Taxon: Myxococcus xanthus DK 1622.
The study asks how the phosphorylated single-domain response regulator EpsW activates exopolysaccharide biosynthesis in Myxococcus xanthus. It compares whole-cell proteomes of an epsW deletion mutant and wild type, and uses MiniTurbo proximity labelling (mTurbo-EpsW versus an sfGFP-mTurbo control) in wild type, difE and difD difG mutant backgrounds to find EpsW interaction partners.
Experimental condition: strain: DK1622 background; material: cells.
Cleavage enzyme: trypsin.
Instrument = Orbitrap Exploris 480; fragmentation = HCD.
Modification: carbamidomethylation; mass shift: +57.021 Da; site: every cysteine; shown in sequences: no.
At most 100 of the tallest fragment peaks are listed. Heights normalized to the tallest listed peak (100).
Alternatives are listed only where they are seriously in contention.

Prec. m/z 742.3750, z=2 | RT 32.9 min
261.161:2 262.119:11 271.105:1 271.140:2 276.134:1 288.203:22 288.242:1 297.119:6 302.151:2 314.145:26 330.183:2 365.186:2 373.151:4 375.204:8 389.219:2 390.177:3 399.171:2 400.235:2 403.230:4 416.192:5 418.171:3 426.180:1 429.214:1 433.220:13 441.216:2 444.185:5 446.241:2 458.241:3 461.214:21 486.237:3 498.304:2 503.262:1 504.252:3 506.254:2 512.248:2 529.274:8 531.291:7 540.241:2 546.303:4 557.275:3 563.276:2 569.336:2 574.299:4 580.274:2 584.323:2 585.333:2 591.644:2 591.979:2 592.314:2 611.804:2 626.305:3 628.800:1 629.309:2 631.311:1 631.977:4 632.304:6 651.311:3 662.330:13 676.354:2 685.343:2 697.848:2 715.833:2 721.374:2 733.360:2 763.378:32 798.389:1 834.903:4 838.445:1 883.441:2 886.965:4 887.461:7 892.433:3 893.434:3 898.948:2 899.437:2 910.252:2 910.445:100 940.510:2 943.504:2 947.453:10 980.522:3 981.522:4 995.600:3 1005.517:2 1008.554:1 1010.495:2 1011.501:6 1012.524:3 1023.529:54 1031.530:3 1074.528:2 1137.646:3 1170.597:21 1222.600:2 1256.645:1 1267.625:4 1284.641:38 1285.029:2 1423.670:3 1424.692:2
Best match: AQNFIFTMQDLR
Posterior probability: 0.99
Elemental formula: C66H102N18O19S; Error: +4.4 ppm; Backbone bonds with an ion: 9 of 11; Protein match: Energy-dependent translational throttle protein EttA (mac1, Q1DEU5); Protein's organism: Myxococcus xanthus; Measured neutral mass: 1482.735 Da; Order not fixed by the main ion series: A1-Q2, L11-R12
What each peak is: 288.203 -> y2, 403.230 -> y3, 531.291 -> y4, 662.330 -> y5, 763.378 -> y6, 910.445 -> y7, 1023.529 -> y8, 1170.597 -> y9, 1284.641 -> y10, 314.145 -> b3, 461.214 -> b4, 574.299 -> b5, 721.374 -> b6, 892.433 -> y7-H2O, 1005.517 -> y8-H2O, 503.262 -> y8-H2O++, 1267.625 -> y10-NH3, 697.848 -> y11-H2O++, 297.119 -> b3-NH3, 444.185 -> b4-NH3, 557.275 -> b5-NH3, 433.220 -> a4, 546.303 -> a5, 733.360 -> precursor-H2O++, 261.161 -> int. FI, 262.119 -> int. NF, 375.204 -> int. NFI, 390.177 -> int. QNF